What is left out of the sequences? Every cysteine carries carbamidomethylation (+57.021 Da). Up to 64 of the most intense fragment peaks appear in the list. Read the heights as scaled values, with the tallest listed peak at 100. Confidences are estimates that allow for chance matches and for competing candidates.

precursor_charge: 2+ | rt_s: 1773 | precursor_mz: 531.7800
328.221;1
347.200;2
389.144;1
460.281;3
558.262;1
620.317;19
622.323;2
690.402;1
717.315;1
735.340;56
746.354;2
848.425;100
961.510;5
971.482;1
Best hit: TLLDCLATR - 0.99
Chemical formula: C44H79N13O15S
Monoisotopic mass: 1061.5539 Da
Error: -8.0 ppm
Share of listed intensity explained: 96%
Bond coverage: 6 of 8
Protein: ABC transporter domain-containing protein (PDIGIT_LOCUS3732, A0A9W4U8C4)
Precursor neutral mass: 1061.545 Da
Cleavage: one end was not made by the enzyme
Peaks accounted for:
328.221 b_3
347.200 y_3
389.144 int(LDC)
460.281 y_4
620.317 y_5
735.340 y_6
848.425 y_7
961.510 y_8

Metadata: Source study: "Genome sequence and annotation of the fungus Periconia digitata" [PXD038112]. The material is from Periconia digitata. Recorded for this sample: strain: Y3 (CNCM I-4278); material: mycelium. For digestion, trypsin was used. Instrument | timsTOF Pro.